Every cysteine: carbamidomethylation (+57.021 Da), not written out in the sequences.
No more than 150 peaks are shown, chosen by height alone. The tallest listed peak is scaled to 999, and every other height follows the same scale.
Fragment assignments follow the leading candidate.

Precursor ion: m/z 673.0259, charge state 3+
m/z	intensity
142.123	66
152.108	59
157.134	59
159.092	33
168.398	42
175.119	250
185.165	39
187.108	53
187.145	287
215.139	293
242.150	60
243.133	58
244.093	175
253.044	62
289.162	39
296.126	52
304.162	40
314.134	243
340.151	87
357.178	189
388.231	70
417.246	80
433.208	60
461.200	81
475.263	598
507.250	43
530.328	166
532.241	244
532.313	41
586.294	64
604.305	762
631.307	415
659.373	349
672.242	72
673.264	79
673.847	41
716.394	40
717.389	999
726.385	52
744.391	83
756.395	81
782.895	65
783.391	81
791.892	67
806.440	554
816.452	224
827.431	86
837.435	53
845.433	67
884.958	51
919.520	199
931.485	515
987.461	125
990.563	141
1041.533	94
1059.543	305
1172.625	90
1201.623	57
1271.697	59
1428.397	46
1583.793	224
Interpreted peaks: y1 (175.119); int SV (187.108); a2 (187.145); b2 (215.139); int LQ (242.150); int LE (243.133); int QD (244.093); y2 (289.162); int PTD-H2O (296.126); int PTD (314.134); int LQD (357.178); y3 (388.231); int DFAV (433.208); int PTDF (461.200); y4 (475.263); int PTDFA (532.241); y5-H2O (586.294); y5 (604.305); int PTDFAV (631.307); y6 (717.389); y7 (816.452); b8-H2O (827.431); b8 (845.433); y8 (931.485); y9-H2O (1041.533); y9 (1059.543); y10 (1172.625); y11 (1271.697)
Best candidate: LTPTDFAVLQDVLESVNR (confidence 0.99)
Mods: none; Chemical formula: C89H145N23O30; Calculated monoisotopic mass: 2016.0528 Da; Precursor mass error: +1.5 ppm; Explained intensity: 66%; Bond coverage: 12 of 17; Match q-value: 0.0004; Species: Nematostella vectensis; Measured neutral mass: 2016.056 Da; Order not fixed by the main ion series: L1-T2, P3-A7

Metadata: This one is from Nematostella vectensis. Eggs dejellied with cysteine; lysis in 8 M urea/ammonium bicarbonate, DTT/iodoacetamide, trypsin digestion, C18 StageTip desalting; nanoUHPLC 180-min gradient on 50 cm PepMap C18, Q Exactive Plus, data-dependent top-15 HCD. Protein digestion was performed with trypsin. The software merged each recognised isotope cluster into one peak at charge 1.